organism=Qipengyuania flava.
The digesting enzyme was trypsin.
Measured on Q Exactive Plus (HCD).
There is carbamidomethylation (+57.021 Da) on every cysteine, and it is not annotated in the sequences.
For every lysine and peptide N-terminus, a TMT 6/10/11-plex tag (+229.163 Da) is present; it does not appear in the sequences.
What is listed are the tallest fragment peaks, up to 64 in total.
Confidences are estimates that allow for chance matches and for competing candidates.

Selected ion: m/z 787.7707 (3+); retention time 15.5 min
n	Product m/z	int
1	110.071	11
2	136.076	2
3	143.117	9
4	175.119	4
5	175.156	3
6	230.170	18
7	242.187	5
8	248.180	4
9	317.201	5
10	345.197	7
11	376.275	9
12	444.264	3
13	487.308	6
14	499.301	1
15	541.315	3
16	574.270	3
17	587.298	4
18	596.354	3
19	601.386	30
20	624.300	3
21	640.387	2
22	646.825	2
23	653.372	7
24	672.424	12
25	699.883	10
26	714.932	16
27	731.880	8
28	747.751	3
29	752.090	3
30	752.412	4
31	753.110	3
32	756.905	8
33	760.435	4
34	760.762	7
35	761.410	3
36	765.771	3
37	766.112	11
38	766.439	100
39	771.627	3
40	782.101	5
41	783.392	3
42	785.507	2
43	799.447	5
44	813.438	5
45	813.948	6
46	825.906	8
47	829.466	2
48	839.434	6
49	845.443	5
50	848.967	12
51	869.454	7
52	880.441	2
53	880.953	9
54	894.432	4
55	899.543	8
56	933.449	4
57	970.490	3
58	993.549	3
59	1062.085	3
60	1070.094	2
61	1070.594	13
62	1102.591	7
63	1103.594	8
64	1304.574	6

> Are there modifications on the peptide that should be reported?
Yes, this peptide carries oxidation on M2.

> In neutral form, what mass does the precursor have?
Neutral mass: 2360.290 Da; formula: (m/z − 1.00728) × 3.

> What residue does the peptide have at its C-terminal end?
Lysine (K).

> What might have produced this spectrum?
* DM[Oxidation]IVNDKGDNIAPQK (99%)

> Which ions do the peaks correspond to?
230.170 whole tag
317.201 a1
345.197 b1
376.275 y1
487.308 y2-NH3
541.315 b3-CH4SO
587.298 b3-H2O
601.386 y3
640.387 b4-CH4SO
672.424 y4
714.932 y9^2
731.880 b9^2
766.439 precursor-CH4SO^3
782.101 precursor-NH3^3
785.507 y5
829.466 y11^2
845.443 b11^2
869.454 b6-CH4SO
880.953 b12^2
899.543 y6
933.449 b6
Likely interfering peptide: NDDGTIYQRPFGGHMQNM[Oxidation]GEGPPVQR (4+, m/z 787.37): y1 175.119, y4 499.301, y5 596.354, y6 653.372, y8 839.434